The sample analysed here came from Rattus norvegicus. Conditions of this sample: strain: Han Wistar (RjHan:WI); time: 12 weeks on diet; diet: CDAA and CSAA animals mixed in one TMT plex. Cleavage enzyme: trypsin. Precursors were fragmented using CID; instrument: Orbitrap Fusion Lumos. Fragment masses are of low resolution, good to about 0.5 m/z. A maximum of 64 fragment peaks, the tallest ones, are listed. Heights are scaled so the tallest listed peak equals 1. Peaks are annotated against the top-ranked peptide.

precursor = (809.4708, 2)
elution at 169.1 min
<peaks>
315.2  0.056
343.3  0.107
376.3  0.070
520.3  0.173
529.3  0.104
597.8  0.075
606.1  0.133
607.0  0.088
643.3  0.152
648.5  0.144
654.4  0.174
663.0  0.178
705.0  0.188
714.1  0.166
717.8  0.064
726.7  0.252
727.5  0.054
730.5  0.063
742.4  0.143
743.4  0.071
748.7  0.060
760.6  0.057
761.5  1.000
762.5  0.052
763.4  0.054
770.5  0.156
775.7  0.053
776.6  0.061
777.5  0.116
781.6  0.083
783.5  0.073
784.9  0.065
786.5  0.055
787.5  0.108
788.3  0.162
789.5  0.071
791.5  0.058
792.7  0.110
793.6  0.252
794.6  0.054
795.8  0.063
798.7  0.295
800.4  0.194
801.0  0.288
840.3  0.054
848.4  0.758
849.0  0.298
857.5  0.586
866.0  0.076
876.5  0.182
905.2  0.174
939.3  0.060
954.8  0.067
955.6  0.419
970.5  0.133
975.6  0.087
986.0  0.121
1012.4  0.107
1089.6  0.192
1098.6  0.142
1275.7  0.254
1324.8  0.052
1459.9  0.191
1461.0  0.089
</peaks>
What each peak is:
a1 315.2
b1 343.3
y1 376.3
y3 520.3
b2 529.3
b3 643.3
y4 648.5
b4 742.4
y5 761.5
y5 13C 762.5
parent-18^2+ 800.4
b5 857.5
y6 876.5
b6 970.5
y7 975.6
y8 1089.6
b7 1098.6
y9 1275.7
Sequences that fit:
1. [TMT6plex]-LWNVDLQGSK[TMT6plex]: secure
Calculated monoisotopic mass: 1616.9292 Da
Precursor mass error: -1.3 ppm
Matched intensity: 38%
Bonds covered: 8 of 9
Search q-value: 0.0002
Protein: Argininosuccinate lyase (Asl, P20673)
Species: Rattus norvegicus
Observed mass: 1616.927 Da
Stretches of unproven order: G8-S9